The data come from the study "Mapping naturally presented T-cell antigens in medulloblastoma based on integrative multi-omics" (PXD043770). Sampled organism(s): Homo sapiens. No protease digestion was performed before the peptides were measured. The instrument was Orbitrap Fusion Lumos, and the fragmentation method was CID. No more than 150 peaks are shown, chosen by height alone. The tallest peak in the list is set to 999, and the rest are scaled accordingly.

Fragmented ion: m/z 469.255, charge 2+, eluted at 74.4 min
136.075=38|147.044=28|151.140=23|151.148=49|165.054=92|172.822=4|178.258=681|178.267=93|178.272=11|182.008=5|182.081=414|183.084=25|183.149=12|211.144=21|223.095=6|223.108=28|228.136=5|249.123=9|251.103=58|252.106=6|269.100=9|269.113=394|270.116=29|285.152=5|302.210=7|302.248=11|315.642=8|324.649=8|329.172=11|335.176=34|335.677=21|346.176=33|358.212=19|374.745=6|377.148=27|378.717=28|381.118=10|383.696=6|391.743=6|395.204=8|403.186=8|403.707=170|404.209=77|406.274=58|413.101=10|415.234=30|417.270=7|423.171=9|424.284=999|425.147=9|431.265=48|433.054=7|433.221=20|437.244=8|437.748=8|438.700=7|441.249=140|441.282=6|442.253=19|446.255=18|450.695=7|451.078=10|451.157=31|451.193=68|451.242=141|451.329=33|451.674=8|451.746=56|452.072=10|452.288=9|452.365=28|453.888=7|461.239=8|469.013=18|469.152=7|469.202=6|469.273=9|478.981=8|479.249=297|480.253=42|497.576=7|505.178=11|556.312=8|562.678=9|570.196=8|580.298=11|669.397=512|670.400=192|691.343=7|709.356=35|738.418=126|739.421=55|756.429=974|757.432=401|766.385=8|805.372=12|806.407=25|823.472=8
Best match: LPFTPLSY
Probability: 98%
Could also be: none in contention
Modified residues: none | Backbone bonds with an ion: 6 of 7 | From protein: Calcium load-activated calcium channel (TMCO1, Q9UM00) | Location: 168-175 | Taxon: Homo sapiens | Precursor neutral mass: 936.495 Da | Stretches of unproven order: L1-P2
Peak identities: y1 182.081, y2 269.113, y4 479.249, y5 580.298, b2 211.144, b3 358.212, b5 556.312, b6 669.397, b7 756.429, y2-18 251.103, y4-18 461.239, y6-18 709.356, y7-18 806.407, b4-18 441.249, b7-18 738.418, a2 183.149, internal-FT 249.123, internal-PFT 346.176, immonium Y 136.075, y1 isotope 183.084, y2-18 isotope 252.106, y2 isotope 270.116, b4-18 isotope 442.253, y4 isotope 480.253, b6 isotope 670.400, b7-18 isotope 739.421, b7 isotope 757.432